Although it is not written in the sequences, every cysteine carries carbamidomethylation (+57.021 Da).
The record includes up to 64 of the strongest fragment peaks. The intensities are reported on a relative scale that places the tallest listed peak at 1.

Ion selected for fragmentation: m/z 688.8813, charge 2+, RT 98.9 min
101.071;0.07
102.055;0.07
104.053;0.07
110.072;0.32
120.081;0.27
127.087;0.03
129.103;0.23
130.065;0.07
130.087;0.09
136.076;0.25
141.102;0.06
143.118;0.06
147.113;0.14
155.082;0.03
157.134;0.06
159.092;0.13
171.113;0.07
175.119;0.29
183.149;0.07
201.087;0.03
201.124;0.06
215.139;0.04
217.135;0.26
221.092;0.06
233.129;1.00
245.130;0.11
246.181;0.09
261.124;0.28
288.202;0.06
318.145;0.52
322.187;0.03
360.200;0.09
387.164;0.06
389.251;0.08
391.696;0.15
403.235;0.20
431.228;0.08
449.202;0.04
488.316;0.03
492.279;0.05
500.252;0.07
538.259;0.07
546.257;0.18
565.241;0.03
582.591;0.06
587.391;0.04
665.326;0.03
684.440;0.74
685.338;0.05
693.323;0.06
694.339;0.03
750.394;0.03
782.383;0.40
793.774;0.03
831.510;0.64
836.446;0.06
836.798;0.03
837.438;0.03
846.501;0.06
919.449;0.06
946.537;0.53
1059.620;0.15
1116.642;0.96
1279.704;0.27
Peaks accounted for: 175.119 (y1); 288.202 (y2); 389.251 (y3); 488.316 (y4); 587.391 (y5); 684.440 (y6); 831.510 (y7); 946.537 (y8); 1059.620 (y9); 1116.642 (y10); 1279.704 (y11); 261.124 (b2); 318.145 (b3); 431.228 (b4); 546.257 (b5); 693.323 (b6); 233.129 (a2); 403.235 (a4); 665.326 (a6); 143.118 (int(GL-CO)); 171.113 (int(GL)); 201.124 (int(VT)); 215.139 (int(TI)); 217.135 (int(FP-CO)); 221.092 (int(YG)); 245.130 (int(FP)); 449.202 (int(YGLD)); 120.081 (F immonium); 136.076 (Y immonium)
Candidate: PYGLDFPVVTIR
Certainty: 99%
Mods: none
Mass error: -1.4 ppm
Explained intensity: 71%
Backbone bonds with an ion: 11 of 11
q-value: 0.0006
Residues whose order the peaks leave open: none

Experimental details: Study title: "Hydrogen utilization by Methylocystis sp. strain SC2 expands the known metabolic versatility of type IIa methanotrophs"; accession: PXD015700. The sample comes from Methylocystis hydrogenophila. Sample conditions: strain: SC2; material: cells. Digestion of the proteins employed trypsin. Data were collected on Q Exactive.